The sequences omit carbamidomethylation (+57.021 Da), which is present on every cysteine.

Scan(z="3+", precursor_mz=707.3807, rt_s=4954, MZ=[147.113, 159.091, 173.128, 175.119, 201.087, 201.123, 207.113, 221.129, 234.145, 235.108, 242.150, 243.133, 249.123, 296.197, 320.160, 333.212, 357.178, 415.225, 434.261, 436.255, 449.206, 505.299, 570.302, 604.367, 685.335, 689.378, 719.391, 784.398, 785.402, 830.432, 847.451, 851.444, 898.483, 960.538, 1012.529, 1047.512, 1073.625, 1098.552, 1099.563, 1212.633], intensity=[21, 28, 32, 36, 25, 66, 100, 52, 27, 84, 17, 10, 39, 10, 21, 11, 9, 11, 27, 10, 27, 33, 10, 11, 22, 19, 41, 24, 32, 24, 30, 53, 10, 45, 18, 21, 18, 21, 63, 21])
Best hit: AYVSGLEAANALLQDVATVSK
Certainty: near certain
Theoretical neutral mass: 2119.1161 Da
Mass error: +2.0 ppm
Explained intensity: 56%
Cleavages seen: 11 of 20
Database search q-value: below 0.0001
Taxon: Phaeodactylum tricornutum
Measured neutral mass: 2119.120 Da
Matched peaks: 147.113 (y1); 173.128 (int TV-CO); 201.087 (int EA); 201.123 (int TV); 207.113 (a2); 234.145 (y2); 235.108 (b2); 242.150 (int LQ); 243.133 (int LE); 333.212 (y3); 357.178 (int LQD); 415.225 (y8-H2O^2+); 434.261 (y4); 505.299 (y5); 604.367 (y6); 719.391 (y7); 830.432 (y8-NH3); 847.451 (y8); 960.538 (y9); 1047.512 (b11); 1073.625 (y10)

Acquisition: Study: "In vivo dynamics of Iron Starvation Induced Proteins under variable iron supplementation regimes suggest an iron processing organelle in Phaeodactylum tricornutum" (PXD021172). The specimen is from Phaeodactylum tricornutum. Experimental condition: material: cells. Enzyme: trypsin. For these measurements the instrument was Q Exactive Plus.